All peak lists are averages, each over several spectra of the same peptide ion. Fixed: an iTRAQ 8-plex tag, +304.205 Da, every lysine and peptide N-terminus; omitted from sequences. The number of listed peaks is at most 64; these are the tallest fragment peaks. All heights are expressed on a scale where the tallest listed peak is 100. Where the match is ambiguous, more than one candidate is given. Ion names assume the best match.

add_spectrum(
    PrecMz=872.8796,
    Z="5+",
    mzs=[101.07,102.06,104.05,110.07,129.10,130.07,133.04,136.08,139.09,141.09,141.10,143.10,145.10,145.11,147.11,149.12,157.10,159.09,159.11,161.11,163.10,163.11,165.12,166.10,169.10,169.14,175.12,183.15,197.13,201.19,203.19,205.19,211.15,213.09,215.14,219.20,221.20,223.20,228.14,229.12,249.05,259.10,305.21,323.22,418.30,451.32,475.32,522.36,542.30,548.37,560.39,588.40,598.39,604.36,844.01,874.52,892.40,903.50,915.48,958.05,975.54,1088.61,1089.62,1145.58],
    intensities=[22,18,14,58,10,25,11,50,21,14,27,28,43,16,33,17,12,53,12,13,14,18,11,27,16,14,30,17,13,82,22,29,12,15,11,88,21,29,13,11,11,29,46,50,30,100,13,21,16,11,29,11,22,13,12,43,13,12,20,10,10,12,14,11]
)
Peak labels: 451.32 = y1 | 598.39 = y2 | 915.48 = y5 | 418.30 = b1 | 475.32 = b2 | 588.40 = b3 | 560.39 = b5(2+) | 102.06 = imm(E) | 159.09 = imm(W) | 305.21 = tag ion
Hits:
  LGIVKPWNSTWFANTKEFADNLDSDFK	strong
PTMs: only the fixed ones
Calculated monoisotopic mass: 4359.3614 Da
Intensity explained: 22%
Bond coverage: 7 of 26
Protein: Small ribosomal subunit protein uS3 (rpsC, P0A7V3)
Location: 12-38
Protein's organism: Escherichia coli
Order not fixed by the main ion series: V4-K5, P6-L22, D23-D25

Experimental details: The sample was obtained from Escherichia coli. Acquired with HCD fragmentation.